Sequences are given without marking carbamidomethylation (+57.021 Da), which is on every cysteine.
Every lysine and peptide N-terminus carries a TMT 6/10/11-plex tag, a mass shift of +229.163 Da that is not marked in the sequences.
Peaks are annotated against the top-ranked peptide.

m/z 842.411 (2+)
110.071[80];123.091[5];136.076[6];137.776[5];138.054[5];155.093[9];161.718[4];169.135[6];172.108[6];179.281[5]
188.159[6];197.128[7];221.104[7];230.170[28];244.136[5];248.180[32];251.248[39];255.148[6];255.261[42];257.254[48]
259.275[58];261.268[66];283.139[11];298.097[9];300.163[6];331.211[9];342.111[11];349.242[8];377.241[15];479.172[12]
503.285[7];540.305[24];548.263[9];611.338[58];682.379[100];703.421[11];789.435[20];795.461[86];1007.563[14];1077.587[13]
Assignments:
* 110.071 = H immonium
* 136.076 = Y immonium
* 230.170 = intact tag
* 283.139 = internal-PGQ
* 298.097 = internal-HC
* 342.111 = y_2
* 349.242 = a_1
* 377.241 = b_1
* 479.172 = y_3
* 540.305 = b_2
* 611.338 = b_3
* 682.379 = b_4
* 795.461 = b_5
* 1077.587 = b_8
Best candidate: FYAALPGQQHCY
Match probability: 99%
Not ruled out: none
Modifications: only the fixed ones
Molecular formula: C75[13C]4H111N18[15N]O20S
Matched intensity: 51%
Backbone bonds with an ion: 8 of 11
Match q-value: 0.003
Order not fixed by the main ion series: P6-Q8, C11-Y12

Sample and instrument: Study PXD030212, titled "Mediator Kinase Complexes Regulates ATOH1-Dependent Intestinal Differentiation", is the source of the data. The sample is from Mus musculus. Sample details: material: small intestinal organoids. Digestion: trypsin. Instrument of acquisition: Orbitrap Exploris 480.